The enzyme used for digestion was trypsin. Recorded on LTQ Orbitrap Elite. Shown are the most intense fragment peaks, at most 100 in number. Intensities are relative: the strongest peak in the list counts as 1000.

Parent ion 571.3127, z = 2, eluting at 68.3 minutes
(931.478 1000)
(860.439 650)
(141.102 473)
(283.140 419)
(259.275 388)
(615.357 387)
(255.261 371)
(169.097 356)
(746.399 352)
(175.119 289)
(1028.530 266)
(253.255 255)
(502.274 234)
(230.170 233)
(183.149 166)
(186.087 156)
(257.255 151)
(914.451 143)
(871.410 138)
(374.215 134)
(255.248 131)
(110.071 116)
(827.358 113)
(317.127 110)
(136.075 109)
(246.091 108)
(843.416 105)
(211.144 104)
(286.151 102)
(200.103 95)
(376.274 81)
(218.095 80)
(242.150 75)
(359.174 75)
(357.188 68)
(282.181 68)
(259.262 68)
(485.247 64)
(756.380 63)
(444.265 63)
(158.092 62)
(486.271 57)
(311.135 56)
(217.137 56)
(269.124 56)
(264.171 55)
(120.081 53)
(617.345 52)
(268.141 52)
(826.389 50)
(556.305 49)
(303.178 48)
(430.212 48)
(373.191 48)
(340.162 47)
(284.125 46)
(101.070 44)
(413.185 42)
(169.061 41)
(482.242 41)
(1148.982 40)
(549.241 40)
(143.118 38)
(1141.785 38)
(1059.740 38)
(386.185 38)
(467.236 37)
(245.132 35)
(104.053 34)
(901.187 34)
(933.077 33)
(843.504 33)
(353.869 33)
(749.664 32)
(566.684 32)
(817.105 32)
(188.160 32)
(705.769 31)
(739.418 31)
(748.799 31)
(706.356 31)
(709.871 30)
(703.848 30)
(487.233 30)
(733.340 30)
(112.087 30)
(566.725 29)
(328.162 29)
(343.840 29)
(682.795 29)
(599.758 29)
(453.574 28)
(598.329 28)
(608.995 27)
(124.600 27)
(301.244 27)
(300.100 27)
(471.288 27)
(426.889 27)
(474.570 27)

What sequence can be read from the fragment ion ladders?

The precursor ion (m/z 571.3127, charge 2+) has a neutral mass of 1140.611 Da.

y ions read from the C-terminal end; the starting point is water plus a proton (19.018):
y1 175.119: +156.101 = R
y2 303.178: +128.059 = Q
y3 374.215: +71.037 = A
y4 502.274: +128.059 = Q
y5 615.357: +113.083 = L/I
y6 746.399: +131.042 = M
y7 860.439: +114.040 = N
y8 931.478: +71.039 = A
y9 1028.530: +97.052 = P
What remains between the final y ion and the whole peptide (MH+)? 113.09 = L/I

Stepping through the b ions from the N-terminus, beginning from a proton (1.007):
b2 211.144: +210.137 = a gap that may be L/I + P (this step gives no order)
b3 282.181: +71.037 = A

Peptide: LPANMLQAQR | calculated mass: 1140.607 Da. The steps do not tell L from I, so the letters chosen there are not shown by the ladders.

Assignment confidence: 99%
Fragment assignments:
y8	931.48
y7	860.44
internal-PA-CO	141.10
internal-PAN	283.14
y5	615.36
internal-PA	169.10
y6	746.40
y1	175.12
y9	1028.53
y4	502.27
a2	183.15
internal-AN	186.09
y8-NH3	914.45
y3	374.22
internal-ANM	317.13
internal-NM	246.09
y7-NH3	843.42
b2	211.14
y2-NH3	286.15
internal-QA	200.10
internal-NM-CO	218.10
internal-LQ	242.15
internal-NML	359.17
y3-NH3	357.19
b3	282.18
y4-NH3	485.25
y1-NH3	158.09
internal-ML-CO	217.14
b3-H2O	264.17
y2	303.18
internal-ANML	430.21
internal-MLQ	373.19
Q immonium	101.07
internal-ML	245.13
M immonium	104.05
internal-NMLQ	487.23
R-NH3 immonium	112.09
internal-QAQ	328.16
y5-NH3	598.33